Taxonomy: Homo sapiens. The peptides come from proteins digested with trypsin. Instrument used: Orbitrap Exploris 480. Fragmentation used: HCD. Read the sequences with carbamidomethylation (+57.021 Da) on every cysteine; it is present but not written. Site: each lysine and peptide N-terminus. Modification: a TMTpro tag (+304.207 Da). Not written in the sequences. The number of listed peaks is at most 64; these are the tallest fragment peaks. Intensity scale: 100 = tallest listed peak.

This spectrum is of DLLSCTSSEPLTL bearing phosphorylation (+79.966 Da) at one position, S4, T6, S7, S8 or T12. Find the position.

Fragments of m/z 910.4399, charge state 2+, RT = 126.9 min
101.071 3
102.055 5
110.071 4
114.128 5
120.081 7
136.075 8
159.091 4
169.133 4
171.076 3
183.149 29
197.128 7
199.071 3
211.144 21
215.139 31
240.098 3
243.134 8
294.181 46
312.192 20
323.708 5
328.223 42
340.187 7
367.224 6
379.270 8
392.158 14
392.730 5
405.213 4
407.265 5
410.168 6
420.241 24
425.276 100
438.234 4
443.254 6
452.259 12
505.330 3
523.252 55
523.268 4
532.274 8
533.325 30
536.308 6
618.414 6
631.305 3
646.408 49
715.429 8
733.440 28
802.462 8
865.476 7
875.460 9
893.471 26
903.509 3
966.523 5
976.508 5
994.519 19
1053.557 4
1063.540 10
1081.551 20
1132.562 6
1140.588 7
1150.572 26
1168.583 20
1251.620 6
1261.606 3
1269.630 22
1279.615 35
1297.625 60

T12 is the site: DLLSCTSSEPLT(ph)L. Putting the modification on T12 matches y4 at 523.252, b8 at 1168.583 and b9 at 1297.625; putting it on S8 does not. It is T12, and not S7, that fits y4 at 523.252, b8 at 1168.583 and b9 at 1297.625. Evidence: y4 at 523.252, b8 at 1168.583 and b9 at 1297.625. Fits T12. Does not fit T6.

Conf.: confident, 99%
Assignments:
- 425.276: y4-H3PO4
- 1297.625: b9
- 523.252: y4
- 646.408: b3
- 328.223: y3-H3PO4
- 1279.615: b9-H2O
- 215.139: y2-H3PO4
- 533.325: b2
- 183.149: internal PL-CO
- 733.440: b4
- 1150.572: b8-H2O
- 893.471: b5
- 420.241: b1
- 1269.630: a9
- 211.144: internal PL
- 1168.583: b8
- 1081.551: b7
- 994.519: b6
- 392.158: internal PLT(ph)
- 1063.540: b7-H2O
- 875.460: b5-H2O
- 715.429: b4-H2O
- 1140.588: a8
- 865.476: a5
- 340.187: internal EPL
- 618.414: a3
- 966.523: a6
- 102.055: immonium E
- 976.508: b6-H2O
- 1053.557: a7
- 505.330: a2